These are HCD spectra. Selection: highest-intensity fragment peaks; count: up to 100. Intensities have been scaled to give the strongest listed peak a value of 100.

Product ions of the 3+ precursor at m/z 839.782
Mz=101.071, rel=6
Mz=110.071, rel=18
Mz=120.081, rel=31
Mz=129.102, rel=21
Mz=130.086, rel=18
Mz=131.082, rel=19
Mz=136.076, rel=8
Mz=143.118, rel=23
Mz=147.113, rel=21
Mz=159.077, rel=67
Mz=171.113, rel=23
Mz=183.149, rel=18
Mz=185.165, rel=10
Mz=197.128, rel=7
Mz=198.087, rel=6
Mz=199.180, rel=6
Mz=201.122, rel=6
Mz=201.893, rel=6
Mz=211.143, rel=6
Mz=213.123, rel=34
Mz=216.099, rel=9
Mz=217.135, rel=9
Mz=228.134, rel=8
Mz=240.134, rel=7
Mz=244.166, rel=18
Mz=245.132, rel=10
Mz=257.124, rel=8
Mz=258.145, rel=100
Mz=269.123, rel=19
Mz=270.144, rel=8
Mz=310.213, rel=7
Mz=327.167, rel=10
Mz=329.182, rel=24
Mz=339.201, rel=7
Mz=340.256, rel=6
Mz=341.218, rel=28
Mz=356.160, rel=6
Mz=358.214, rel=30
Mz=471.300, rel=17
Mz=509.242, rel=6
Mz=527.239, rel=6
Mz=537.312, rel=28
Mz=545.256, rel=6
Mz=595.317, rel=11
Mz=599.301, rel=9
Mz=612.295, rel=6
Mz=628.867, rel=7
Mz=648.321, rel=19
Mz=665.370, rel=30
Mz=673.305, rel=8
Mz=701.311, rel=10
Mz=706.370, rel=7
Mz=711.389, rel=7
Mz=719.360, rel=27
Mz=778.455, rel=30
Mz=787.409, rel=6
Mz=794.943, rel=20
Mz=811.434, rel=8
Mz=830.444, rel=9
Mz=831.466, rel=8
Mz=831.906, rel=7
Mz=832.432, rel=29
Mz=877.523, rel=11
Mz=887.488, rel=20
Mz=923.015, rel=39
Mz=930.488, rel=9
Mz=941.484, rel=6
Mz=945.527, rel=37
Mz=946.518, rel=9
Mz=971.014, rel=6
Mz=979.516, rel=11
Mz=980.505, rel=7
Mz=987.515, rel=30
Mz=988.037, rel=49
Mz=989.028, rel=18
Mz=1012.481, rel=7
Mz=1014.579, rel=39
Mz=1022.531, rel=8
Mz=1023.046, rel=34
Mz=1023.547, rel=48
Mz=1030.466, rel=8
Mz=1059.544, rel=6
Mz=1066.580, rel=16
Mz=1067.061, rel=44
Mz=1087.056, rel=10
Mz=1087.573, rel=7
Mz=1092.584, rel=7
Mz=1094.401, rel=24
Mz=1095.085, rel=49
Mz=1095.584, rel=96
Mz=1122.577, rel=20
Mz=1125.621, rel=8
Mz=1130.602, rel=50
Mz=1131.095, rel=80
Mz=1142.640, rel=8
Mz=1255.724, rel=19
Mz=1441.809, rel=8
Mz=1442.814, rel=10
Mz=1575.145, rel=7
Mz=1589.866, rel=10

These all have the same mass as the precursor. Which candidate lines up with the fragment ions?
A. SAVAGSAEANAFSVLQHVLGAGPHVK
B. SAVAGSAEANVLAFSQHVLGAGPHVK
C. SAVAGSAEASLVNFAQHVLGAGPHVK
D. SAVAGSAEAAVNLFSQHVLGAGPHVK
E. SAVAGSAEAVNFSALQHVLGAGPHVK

Answer: A (SAVAGSAEANAFSVLQHVLGAGPHVK). Matching the b and y ions to the spectrum gives 21 for A, 18 for B, 18 for C, 18 for D and 19 for E.

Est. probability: 99%
Peak identities: 101.071 -> imm(Q); 110.071 -> imm(H); 120.081 -> imm(F); 129.102 -> y1-18; 130.086 -> y1-17; 131.082 -> a2; 143.118 -> int AV-28; 147.113 -> y1; 159.077 -> b2; 171.113 -> int AV; 198.087 -> int AGS-18; 216.099 -> int AGS; 228.134 -> int VAG; 240.134 -> b3-18; 257.124 -> int ANA; 258.145 -> b3; 329.182 -> b4; 341.218 -> int VLQ; 537.312 -> y5; 665.370 -> y7; 673.305 -> b8; 778.455 -> y8; 794.943 -> y15^2; 877.523 -> y9; 887.488 -> y17^2; 923.015 -> y18^2; 987.515 -> y19^2; 1014.579 -> y10; 1023.046 -> y20^2; 1023.547 -> y20^2 13C; 1059.544 -> b23-17^2; 1066.580 -> y21^2; 1095.085 -> y22^2; 1095.584 -> y22^2 13C; 1125.621 -> y11-17; 1130.602 -> y23^2; 1131.095 -> y23^2 13C; 1142.640 -> y11; 1255.724 -> y12; 1441.809 -> y14; 1442.814 -> y14 13C